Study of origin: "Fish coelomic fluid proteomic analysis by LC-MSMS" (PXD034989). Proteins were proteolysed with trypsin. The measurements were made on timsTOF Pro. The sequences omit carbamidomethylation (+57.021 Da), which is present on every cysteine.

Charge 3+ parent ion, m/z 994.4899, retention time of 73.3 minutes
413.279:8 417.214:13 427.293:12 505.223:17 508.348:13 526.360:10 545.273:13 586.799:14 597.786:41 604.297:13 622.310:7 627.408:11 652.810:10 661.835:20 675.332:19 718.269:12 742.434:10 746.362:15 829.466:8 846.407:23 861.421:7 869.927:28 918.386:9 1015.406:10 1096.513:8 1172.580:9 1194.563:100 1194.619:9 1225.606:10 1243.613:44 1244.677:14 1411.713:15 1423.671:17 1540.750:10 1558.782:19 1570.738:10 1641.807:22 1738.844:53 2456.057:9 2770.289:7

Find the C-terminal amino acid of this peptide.
Lysine, written K.

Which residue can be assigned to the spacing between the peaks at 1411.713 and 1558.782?
The gap amounts to 147.069; the matching residue is phenylalanine (F) at residue mass 147.068.

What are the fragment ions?
y4 at 505.223, y5 at 604.297, y6 at 675.332, y7 at 746.362, y11 at 1194.563, y11(2+) at 597.786, y13 at 1423.671, y14 at 1570.738, y15 at 1641.807, y16 at 1738.844, y16(2+) at 869.927, y23 at 2456.057, b4 at 427.293, b5 at 526.360, b6 at 627.408, b7 at 742.434, b8 at 829.466, b11 at 1172.580, b12 at 1243.613, b14 at 1411.713, b15 at 1558.782, y12-18(2+) at 652.810, y16-17(2+) at 861.421, b5-18 at 508.348, b12-18 at 1225.606, b15-18 at 1540.750, int PAFT at 417.214, int PAFTQ at 545.273

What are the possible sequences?
VILTVTDSNDNAPAFTQPSYTAAVDENK (prob. 99%)

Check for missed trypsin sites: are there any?
Zero missed sites.

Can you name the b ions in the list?
b4, b5, b6, b7, b8, b11, b12, b14 and b15.

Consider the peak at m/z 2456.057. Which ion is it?
At m/z 2456.057: y23, corresponding to the last 23 residues (TDSNDNAPAFTQPSYTAAVDENK), charge 1+.